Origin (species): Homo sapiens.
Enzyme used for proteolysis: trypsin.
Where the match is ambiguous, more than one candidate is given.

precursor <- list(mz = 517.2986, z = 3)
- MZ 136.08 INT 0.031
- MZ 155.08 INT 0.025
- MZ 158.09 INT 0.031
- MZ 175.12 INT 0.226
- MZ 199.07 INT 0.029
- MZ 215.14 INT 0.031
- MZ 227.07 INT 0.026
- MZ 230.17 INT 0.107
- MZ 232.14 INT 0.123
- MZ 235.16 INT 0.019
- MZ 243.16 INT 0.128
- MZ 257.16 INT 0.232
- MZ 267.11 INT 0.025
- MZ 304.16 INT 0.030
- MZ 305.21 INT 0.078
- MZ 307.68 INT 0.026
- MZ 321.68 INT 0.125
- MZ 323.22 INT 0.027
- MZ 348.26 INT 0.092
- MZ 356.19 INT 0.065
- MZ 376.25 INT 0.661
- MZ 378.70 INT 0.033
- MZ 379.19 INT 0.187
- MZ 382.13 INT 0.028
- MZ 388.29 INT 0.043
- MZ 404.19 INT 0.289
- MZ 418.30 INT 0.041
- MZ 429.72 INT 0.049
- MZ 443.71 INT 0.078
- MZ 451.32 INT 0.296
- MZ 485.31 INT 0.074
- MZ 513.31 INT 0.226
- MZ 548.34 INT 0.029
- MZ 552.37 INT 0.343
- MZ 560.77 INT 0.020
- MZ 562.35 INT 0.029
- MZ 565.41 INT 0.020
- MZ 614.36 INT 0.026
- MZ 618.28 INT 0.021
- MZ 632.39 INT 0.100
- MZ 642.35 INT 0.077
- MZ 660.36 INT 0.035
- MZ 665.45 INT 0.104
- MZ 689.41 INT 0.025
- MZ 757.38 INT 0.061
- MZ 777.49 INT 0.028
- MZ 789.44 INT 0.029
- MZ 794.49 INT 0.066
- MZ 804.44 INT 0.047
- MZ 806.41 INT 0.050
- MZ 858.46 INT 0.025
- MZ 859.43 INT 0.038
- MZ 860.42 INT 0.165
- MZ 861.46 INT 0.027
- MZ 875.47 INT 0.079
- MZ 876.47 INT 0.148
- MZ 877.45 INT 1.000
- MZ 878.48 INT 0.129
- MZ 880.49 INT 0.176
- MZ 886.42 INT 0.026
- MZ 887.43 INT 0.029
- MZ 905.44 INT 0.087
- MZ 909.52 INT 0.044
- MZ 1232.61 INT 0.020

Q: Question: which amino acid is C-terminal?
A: Lysine (K)

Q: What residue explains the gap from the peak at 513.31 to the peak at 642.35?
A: The step is 129.04; glutamate (E) has residue mass 129.04 and matches it.

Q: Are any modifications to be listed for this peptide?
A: Yes. Reportable: a TMTpro tag on the N-terminus and a TMTpro tag on K8.

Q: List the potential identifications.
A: {"[TMTpro]-AHENEITK[TMTpro]": "very high, 99%"}

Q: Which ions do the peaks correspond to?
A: b2 2+ (257.16), intact tag (305.21), b3 2+ (321.68), a1 (348.26), b1 (376.25), b4 2+ (378.70), y1 (451.32), a2 (485.31), b2 (513.31), y2 (552.37), a3 (614.36), b3 (642.35), y3 (665.45), y4 (794.49)

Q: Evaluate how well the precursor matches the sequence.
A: Theory gives m/z 517.2992; the error is then -1.1 ppm.

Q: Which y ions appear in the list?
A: y1, y2, y3 and y4.

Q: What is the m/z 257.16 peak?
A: m/z 257.16 is assigned as b2 2+, that is, the first 2 residues (AH), charge 2+.